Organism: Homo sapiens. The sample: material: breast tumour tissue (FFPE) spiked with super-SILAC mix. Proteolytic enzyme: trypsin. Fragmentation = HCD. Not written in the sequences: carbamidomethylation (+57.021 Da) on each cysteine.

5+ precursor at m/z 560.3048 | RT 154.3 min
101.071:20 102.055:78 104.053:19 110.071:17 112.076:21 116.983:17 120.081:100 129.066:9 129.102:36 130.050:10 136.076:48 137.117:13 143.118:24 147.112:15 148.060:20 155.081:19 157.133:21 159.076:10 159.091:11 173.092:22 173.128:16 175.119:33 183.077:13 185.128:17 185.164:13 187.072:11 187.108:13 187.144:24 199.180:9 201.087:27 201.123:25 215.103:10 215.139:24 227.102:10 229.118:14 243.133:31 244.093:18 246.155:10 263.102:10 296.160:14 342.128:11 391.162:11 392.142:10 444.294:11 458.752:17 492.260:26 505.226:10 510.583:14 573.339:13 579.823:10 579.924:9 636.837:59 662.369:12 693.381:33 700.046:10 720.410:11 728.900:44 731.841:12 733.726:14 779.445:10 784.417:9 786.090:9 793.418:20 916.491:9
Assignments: 175.119 [y1 +R], 779.445 [y6], 916.491 [y7 +H], 458.752 [y7^2+], 636.837 [y10^2+ +DQL], 693.381 [y11^2+ +I], 728.900 [y12^2+ +A], 793.418 [y13^2+ +E], 201.087 [b2 +EA], 784.417 [y13-H2O^2+], 183.077 [b2-H2O], 296.160 [b3-H2O], 102.055 [a1], 173.092 [a2], 101.071 [immonium Q], 110.071 [immonium H], 136.076 [immonium Y], 143.118 [immonium K(ac)]
Sequence: EALEK[+42.0106]TEKQLEAIDQLHLEYAKR (tentative) or EALEKTEK[+42.0106]QLEAIDQLHLEYAKR (speculative) or [+42.0106]-EALEKTEKQLEAIDQLHLEYAKR (speculative)
Too few site-determining ions to place the modification firmly.
From protein: Alpha-actinin-4 (ACTN4, O43707)
Species: Homo sapiens
Precursor neutral mass: 2796.488 Da